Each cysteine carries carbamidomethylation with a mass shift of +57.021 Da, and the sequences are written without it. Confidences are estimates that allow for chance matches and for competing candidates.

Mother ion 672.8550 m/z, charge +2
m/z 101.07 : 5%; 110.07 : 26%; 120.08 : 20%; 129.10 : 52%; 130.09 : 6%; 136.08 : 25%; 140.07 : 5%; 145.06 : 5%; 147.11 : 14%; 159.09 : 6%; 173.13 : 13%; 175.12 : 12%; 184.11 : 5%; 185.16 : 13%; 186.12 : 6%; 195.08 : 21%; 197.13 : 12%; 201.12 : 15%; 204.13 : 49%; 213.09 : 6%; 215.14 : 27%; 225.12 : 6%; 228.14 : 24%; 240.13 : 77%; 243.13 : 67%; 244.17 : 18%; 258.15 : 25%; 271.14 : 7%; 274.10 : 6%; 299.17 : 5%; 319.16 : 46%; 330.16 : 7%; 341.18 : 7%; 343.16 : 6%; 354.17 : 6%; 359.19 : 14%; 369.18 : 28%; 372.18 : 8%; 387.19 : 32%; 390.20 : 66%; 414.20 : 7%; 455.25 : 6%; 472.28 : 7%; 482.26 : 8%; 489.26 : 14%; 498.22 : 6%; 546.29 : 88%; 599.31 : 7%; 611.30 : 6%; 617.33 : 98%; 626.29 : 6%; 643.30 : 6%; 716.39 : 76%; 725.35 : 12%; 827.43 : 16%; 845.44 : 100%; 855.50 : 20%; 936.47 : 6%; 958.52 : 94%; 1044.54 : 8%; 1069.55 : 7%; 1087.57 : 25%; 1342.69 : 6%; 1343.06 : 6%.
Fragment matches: 147.11 is y1, 204.13 is y2, 319.16 is y3, 390.20 is y4, 489.26 is y5, 546.29 is y6, 617.33 is y7, 716.39 is y8, 845.44 is y9, 958.52 is y10, 1087.57 is y11, 145.06 is b2, 258.15 is b3, 387.19 is b4, 129.10 is y1-H2O, 130.09 is y1-NH3, 186.12 is y2-H2O, 599.31 is y7-H2O, 827.43 is y9-H2O, 1069.55 is y11-H2O, 240.13 is b3-H2O, 369.18 is b4-H2O, 482.26 is b5-H2O, 611.30 is b6-H2O, 359.19 is a4, 173.13 is internal-SL-CO, 201.12 is internal-SL, 215.14 is internal-LE-CO, 225.12 is internal-LE-H2O, 228.14 is internal-VAG, 243.13 is internal-LE, 299.17 is internal-AGVA, 330.16 is internal-SLE, 343.16 is internal-GVAD
Top hit: GSLELEVAGVADGK
Conf.: almost certain
Formula: C57H97N15O22 | Theoretical neutral mass: 1343.6933 Da | Error: +1.6 ppm | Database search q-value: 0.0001 | Measured neutral mass: 1343.695 Da | Residues whose order the peaks leave open: G1-S2

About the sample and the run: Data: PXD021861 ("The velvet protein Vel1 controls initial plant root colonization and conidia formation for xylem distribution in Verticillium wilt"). Derived from Verticillium dahliae JR2. The study characterises the four velvet proteins of the plant-pathogenic fungus Verticillium dahliae (Vel1, Vel2, Vel3, Vos1) in development, secondary metabolism and tomato infection. For the proteomics part, GFP-tagged velvet proteins were affinity-purified from vegetative mycelium with GFP-Trap beads and compared with free GFP and wild-type controls to find interaction partners. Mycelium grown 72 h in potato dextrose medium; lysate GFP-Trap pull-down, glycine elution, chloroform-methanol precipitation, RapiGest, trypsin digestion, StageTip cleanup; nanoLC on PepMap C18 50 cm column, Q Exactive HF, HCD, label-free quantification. Conditions of this sample: strain: JR2; material: mycelium; medium: potato dextrose medium; time: 72 h growth; extract: GFP-Trap affinity pull-down. Proteins were cut into peptides with trypsin. Analysis was carried out on Q Exactive HF. The software merged each recognised isotope cluster into one peak at charge 1.